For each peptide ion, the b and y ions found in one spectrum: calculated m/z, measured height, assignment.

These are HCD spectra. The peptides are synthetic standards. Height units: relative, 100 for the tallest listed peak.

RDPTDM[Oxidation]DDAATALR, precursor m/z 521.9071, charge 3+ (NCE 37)
175.119(37) y1
230.648(2) y4^2+
272.135(52) b2
288.203(13) y2
293.135(1) b5^2+
359.240(29) y3
366.653(9) b6^2+
369.188(6) b3
424.166(3) b7^2+
460.288(86) y4
470.236(32) b4
481.680(3) b8^2+
531.325(89) y5
585.263(100) b5
602.362(62) y6
717.389(20) y7
732.298(8) b6
832.416(15) y8
847.325(5) b7
962.352(15) b8
1033.389(3) b9

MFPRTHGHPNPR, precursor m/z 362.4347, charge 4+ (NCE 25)
175.119(2) y1
242.137(32) y4^2+
272.172(12) y2
279.116(3) b2
310.667(4) y5^2+
339.178(2) y6^2+
386.215(8) y3
390.208(100) y10^3+
439.230(57) y11^3+
458.231(1) y8^2+
482.732(1) b8^2+
483.267(52) y4
584.808(4) y10^2+
620.326(1) y5
658.342(3) y11^2+
677.348(1) y6
827.398(2) b7

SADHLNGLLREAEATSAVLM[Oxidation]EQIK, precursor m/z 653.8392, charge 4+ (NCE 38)
147.113(29) y1
159.076(10) b2
260.197(16) y2
388.255(12) y3
389.212(13) y6^2+
411.162(38) b4
438.747(3) y7^2+
517.298(23) y4
524.246(30) b5
539.294(9) b10^2+
568.305(7) y10^2+
603.824(14) y11^2+
638.289(11) b6
639.333(27) b12^2+
650.341(3) b19^3+
664.333(47) y5
703.855(100) b13^2+
739.373(60) b14^2+
768.385(4) y14^2+
777.417(60) y6
780.418(4) y21^3+
789.897(18) b15^2+
808.395(8) b8
833.413(14) b16^2+
868.932(9) b17^2+
876.486(17) y7
918.466(7) b18^2+
921.479(7) b9
947.523(7) y8

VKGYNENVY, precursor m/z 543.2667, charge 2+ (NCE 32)
182.081(100) y1
228.171(9) b2
281.150(10) y2
285.192(2) b3
346.174(5) b6^2+
395.193(2) y3
403.196(8) b7^2+
448.255(4) b4
452.730(3) b8^2+
562.298(8) b5
691.341(23) b6
805.384(74) b7
904.452(19) b8
986.458(2) y8

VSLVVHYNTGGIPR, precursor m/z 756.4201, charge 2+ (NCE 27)
175.119(4) y1
187.108(4) b2
272.172(14) y2
300.192(27) b3
385.256(2) y3
399.260(43) b4
442.277(2) y4
498.329(11) b5
499.299(5) y5
507.759(48) y9^2+
557.294(37) y10^2+
600.346(7) y6
606.828(26) y11^2+
635.388(19) b6
663.370(23) y12^2+
706.886(20) y13^2+
714.389(29) y7
798.451(10) b7
877.453(63) y8
912.494(3) b8
1013.541(2) b9
1014.512(100) y9
1070.563(1) b10
1113.580(57) y10
1127.584(2) b11
1212.648(12) y11
1240.668(13) b12

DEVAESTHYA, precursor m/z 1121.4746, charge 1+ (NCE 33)
245.077(41) b2
253.118(12) y2
344.145(52) b3
390.177(100) y3
415.182(35) b4
491.225(22) y4
544.225(36) b5
578.257(26) y5
631.257(8) b6
707.299(12) y6
732.305(5) b7
778.337(12) y7
869.364(34) b8
877.405(6) y8
1006.448(4) y9
1032.427(19) b9

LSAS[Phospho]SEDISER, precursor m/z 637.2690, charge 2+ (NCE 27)
175.119(24) y1
201.123(61) b2
304.162(16) y2
391.194(100) y3
504.278(47) y4
537.211(17) y9^2+
580.727(28) y10^2+
619.305(78) y5
748.347(70) y6
835.379(55) y7
1002.378(51) y8
1073.415(23) y9
1160.447(32) y10

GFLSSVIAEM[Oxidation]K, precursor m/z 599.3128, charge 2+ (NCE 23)
147.113(3) y1
205.097(44) b2
294.148(9) y2
318.181(36) b3
405.213(16) b4
423.191(14) y3
440.726(3) y8^2+
492.245(3) b5
494.228(39) y4
497.268(37) y9^2+
570.802(3) y10^2+
591.314(13) b6
607.312(55) y5
704.398(8) b7
706.380(26) y6
775.435(5) b8
793.412(45) y7
880.444(100) y8
904.477(2) b9
993.529(31) y9

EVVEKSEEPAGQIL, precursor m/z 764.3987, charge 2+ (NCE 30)
132.102(23) y1
229.118(82) b2
245.186(100) y2
328.187(21) b3
457.229(24) b4
514.251(10) b9^2+
549.769(12) b10^2+
578.280(23) b11^2+
585.324(14) b5
598.356(86) y6
642.309(26) b12^2+
672.356(15) b6
698.851(40) b13^2+
727.398(12) y7
801.399(16) b7
930.441(77) b8
1155.553(23) b11
1200.611(17) y11
1283.611(75) b12

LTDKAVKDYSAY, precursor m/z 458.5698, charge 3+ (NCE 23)
182.081(100) y1
215.139(12) b2
253.118(10) y2
330.166(1) b3
436.248(2) b8^2+
458.261(3) b4
517.779(5) b9^2+
522.772(2) y9^2+
529.298(6) b5
561.295(13) b10^2+
580.285(13) y10^2+
596.814(72) b11^2+
628.366(29) b6
630.809(37) y11^2+
746.336(3) y6
756.461(2) b7
845.404(1) y7
871.488(2) b8
916.441(1) y8

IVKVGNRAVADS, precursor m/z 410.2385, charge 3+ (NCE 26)
106.050(100) y1
213.160(36) b2
221.077(35) y2
292.114(3) y3
341.255(5) b3
384.248(2) b7^2+
419.767(8) b8^2+
440.323(10) b4
469.301(19) b9^2+
504.819(18) b10^2+
508.778(17) y10^2+
558.312(17) y11^2+
562.333(56) b11^2+
789.385(2) y8
888.453(3) y9

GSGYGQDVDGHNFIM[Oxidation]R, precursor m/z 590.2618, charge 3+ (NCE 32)
145.061(16) b2
175.119(14) y1
202.082(2) b3
322.154(7) y2
365.146(4) b4
417.208(9) y6^2+
435.238(8) y3
445.719(14) y7^2+
503.232(16) y8^2+
552.766(19) y9^2+
582.307(12) y4
610.280(33) y10^2+
674.309(8) y11^2+
696.350(25) y5
702.820(100) y12^2+
784.352(10) y13^2+
812.862(13) y14^2+
833.409(6) y6
890.430(15) y7
1005.457(19) y8
1104.526(5) y9
1219.552(6) y10

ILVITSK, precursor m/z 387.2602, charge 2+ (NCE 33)
147.113(22) y1
227.175(30) b2
234.145(52) y2
326.244(7) b3
335.193(100) y3
448.277(44) y4
547.345(70) y5
660.429(38) y6

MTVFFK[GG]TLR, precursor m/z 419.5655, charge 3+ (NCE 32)
175.119(38) y1
233.095(23) b2
288.203(28) y2
316.198(6) y4^2+
332.164(6) b3
389.251(100) y3
389.732(19) y5^2+
463.266(15) y6^2+
479.232(5) b4
631.389(60) y4
778.457(84) y5
925.525(91) y6